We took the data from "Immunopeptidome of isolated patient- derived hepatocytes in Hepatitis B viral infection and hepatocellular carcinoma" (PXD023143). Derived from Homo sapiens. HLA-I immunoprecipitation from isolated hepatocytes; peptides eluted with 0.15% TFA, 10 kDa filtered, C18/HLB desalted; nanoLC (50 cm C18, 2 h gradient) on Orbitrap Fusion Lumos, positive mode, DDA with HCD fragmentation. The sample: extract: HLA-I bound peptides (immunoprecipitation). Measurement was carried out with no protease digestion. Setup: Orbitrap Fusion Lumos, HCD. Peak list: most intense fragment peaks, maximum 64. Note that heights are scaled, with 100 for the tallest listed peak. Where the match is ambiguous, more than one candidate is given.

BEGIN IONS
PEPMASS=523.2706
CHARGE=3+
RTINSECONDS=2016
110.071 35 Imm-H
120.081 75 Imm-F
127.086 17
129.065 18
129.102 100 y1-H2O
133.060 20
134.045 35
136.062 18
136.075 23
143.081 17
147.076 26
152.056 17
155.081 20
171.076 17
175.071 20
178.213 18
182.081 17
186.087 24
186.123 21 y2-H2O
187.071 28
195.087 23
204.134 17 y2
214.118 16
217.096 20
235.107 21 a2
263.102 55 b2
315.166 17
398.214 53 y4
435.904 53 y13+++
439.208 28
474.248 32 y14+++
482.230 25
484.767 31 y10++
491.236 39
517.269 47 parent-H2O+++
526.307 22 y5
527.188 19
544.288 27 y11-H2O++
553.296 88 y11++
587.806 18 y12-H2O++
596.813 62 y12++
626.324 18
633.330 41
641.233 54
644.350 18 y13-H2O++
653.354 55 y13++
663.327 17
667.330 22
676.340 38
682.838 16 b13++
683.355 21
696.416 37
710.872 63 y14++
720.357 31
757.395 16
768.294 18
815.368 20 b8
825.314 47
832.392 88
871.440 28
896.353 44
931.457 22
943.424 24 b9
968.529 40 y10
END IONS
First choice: FDLSHGSAQVKGHGK (prob. 99%)
Modified residues: none
Calculated monoisotopic mass: 1566.7903 Da
Precursor mass error: -0.2 ppm
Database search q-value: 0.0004
From protein: Hemoglobin subunit alpha (HBA1, P69905)
Residues whose order the peaks leave open: G6-A8, G12-H13, G14-K15